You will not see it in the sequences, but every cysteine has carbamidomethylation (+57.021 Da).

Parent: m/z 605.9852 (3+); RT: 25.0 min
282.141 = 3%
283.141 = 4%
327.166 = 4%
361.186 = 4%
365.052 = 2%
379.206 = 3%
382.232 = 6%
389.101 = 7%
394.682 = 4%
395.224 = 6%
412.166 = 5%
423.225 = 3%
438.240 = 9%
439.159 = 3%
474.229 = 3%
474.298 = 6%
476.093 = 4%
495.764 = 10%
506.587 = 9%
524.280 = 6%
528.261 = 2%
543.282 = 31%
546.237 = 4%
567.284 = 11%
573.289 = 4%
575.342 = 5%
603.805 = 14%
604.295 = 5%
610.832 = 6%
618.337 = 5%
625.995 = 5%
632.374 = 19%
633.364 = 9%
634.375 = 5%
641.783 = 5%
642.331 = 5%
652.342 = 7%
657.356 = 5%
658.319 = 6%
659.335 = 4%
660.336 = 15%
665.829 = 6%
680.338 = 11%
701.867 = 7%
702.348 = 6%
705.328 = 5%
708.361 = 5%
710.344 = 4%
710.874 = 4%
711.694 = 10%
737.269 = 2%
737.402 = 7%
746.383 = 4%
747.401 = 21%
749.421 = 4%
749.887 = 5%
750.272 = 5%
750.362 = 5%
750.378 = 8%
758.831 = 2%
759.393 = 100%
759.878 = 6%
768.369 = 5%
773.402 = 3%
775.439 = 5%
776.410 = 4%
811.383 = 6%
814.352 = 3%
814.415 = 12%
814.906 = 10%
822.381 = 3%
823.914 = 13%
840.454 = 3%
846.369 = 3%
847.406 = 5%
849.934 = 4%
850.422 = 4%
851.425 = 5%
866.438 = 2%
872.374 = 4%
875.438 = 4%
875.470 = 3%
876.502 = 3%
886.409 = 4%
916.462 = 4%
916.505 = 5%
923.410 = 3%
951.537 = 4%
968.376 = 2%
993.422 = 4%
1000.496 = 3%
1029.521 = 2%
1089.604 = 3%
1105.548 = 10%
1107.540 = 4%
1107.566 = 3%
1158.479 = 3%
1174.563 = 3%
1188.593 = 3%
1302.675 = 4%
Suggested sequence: VAQPTITDN(deam)KDGTVTVR (confident, 99%)
Mods: deamidation on N9; Chemical formula: C76H130N22O29; Monoisotopic mass: 1814.9374 Da; Error: -2.0 ppm; Intensity explained: 40%; Cleavages seen: 10 of 16; From protein: Filamin-A (FLNA, P21333); Observed mass: 1814.934 Da
Matched peaks: 759.393 is y14^2 | 747.401 is y7 | 632.374 is y6 | 660.336 is y12^2 | 603.805 is y11^2 | 814.415 is y15-18^2 | 1105.548 is y10 | 495.764 is y9^2 | 814.906 is y15-17^2 | 750.378 is y14-18^2 | 701.867 is y13-18^2 | 474.298 is y4 | 702.348 is y13-17^2 | 575.342 is y5 | 327.166 is int(QPT) | 849.934 is y16-18^2 | 850.422 is y16-17^2 | 710.874 is y13^2 | 1302.675 is y12-17 | 1188.593 is y11-18 | 282.141 is b3-17

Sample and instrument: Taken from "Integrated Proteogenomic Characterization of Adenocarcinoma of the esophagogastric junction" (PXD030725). Biological source: Homo sapiens. Sample details: material: esophagogastric junction tissue. The protein sample was treated with trypsin for digestion. Instrument used: autoflex.